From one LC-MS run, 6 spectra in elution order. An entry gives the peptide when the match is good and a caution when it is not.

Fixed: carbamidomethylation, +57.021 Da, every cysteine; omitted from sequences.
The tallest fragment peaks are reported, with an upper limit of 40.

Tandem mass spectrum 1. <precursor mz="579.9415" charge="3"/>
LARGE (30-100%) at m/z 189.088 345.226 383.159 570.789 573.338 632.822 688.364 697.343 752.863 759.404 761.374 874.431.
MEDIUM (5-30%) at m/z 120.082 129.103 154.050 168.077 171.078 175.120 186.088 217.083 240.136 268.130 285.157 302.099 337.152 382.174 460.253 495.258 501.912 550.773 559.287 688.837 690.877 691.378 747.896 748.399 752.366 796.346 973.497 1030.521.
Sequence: SEQEFQEQ(deam)LESARR
Est. probability: 75%
Alternatives: SEQEFQ(deam)EQLESARR 5%; something unlisted 20%
Localization is not certain.
Matched peaks for the first candidate:
120.082  immonium F
175.120  y1
189.088  a2
217.083  b2
495.258  y8²⁺
550.773  y9-NH3²⁺
559.287  y9²⁺
632.822  y10²⁺
697.343  y11²⁺
752.366  y12-H2O²⁺
752.863  y12-NH3²⁺
761.374  y12²⁺

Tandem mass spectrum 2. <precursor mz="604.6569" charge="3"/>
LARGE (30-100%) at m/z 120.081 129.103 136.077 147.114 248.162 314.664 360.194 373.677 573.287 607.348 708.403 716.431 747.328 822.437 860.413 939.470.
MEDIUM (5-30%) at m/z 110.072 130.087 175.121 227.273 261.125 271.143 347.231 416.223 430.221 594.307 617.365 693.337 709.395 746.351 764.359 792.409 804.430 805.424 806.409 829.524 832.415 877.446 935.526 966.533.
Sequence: (carb)-QGPLHGMLINTPYVTK
Est. probability: 40%
Alternatives: something unlisted 60%
Matched peaks:
110.072  immonium H
129.103  y1-H2O
130.087  y1-NH3
136.077  immonium Y
147.114  y1
248.162  y2
261.125  int PY
347.231  y3
360.194  int PYV
373.677  b7-H2O²⁺
430.221  b8-H2O²⁺
594.307  b11-H2O²⁺
607.348  y5
708.403  y6
746.351  b7-H2O
747.328  b7-NH3
764.359  b7
804.430  y7-H2O
805.424  y7-NH3
822.437  y7
860.413  b8-NH3
877.446  b8
935.526  y8

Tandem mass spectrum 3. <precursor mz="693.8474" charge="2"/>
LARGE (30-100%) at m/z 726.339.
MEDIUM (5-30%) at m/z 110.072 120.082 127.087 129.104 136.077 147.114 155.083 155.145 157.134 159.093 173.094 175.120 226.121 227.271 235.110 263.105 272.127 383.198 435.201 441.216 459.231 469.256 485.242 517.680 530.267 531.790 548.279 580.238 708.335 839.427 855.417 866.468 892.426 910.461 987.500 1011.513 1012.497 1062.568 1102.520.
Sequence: FDLTAIPCANHK
Est. probability: 99%
Bonds covered: 7 of 11
Matched peaks:
110.072  immonium H
120.082  immonium F
129.104  y1-H2O
147.114  y1
155.083  int TA-H2O
173.094  int TA
235.110  a2
263.105  b2
459.231  b4-H2O
469.256  y4
530.267  b5-H2O
548.279  b5
580.238  int PCANH
726.339  y6
839.427  y7
910.461  y8
1011.513  y9

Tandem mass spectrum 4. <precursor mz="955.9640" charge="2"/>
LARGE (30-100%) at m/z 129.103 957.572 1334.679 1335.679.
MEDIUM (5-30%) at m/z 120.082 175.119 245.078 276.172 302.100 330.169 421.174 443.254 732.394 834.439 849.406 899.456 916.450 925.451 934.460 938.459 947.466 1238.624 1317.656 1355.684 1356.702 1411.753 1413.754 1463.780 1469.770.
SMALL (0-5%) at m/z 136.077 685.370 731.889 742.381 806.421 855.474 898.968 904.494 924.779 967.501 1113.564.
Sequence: DEGFKPSSGTVQELNFR
Est. probability: 90%
Bonds covered: 6 of 16
Matched peaks:
120.082  immonium F
175.119  y1
245.078  b2
302.100  b3
731.889  y13²⁺
806.421  y6
947.466  p-NH3²⁺
1317.656  y12-NH3
1334.679  y12

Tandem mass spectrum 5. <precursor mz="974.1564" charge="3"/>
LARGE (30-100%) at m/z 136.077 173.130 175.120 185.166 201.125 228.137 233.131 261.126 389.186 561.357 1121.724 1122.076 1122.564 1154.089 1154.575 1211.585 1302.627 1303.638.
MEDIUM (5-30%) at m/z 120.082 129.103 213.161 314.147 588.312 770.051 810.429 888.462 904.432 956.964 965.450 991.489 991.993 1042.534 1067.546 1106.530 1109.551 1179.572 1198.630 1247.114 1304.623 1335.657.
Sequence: SLVQAN(deam)PEVAM(ox)DSIIHMTQHISPTQR
Est. probability: 55%
Alternatives: SLVQANPEVAM(ox)DSIIHMTQHISPTQR selected as M+1 10%; something unlisted 35%
Matched peaks for the first candidate:
173.130  a2
175.120  y1
201.125  b2
588.312  y5
991.489  y17²⁺
991.993  y17²⁺ 13C
1067.546  y9
1122.076  y20-CH4SO²⁺
1154.089  y20²⁺
1198.630  y10
1211.585  y21²⁺
1247.114  y22²⁺
1302.627  y23-NH3²⁺
1335.657  y11

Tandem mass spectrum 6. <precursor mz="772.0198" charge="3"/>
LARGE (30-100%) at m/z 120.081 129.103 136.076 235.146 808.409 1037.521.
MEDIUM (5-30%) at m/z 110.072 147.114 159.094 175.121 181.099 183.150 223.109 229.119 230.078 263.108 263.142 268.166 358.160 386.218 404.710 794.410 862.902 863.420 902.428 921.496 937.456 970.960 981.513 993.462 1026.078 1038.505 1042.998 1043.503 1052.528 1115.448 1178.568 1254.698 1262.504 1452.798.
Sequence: DNTCVVEFQFMLPTSHPNR with a sodium ion in place of a proton (+21.982 Da); the site is not settled
Est. probability: 40%
Alternatives: something unlisted 60%
Matched peaks:
110.072  immonium H
120.081  immonium F
175.121  y1
230.078  b2
386.218  y3
404.710  y7²⁺
808.409  y7
862.902  y14²⁺
921.496  y8
1042.998  y17²⁺
1043.503  y17²⁺ 13C
1052.528  y9
1115.448  b9
1262.504  b10

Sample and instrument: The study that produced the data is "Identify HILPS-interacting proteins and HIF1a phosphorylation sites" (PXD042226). Organism of origin: Homo sapiens. Experimental condition: material: RNA pull-down eluate; treatment: bait: biotinylated sense HILPS RNA. The digest was prepared with trypsin. Spectra were recorded on Q Exactive using HCD fragmentation.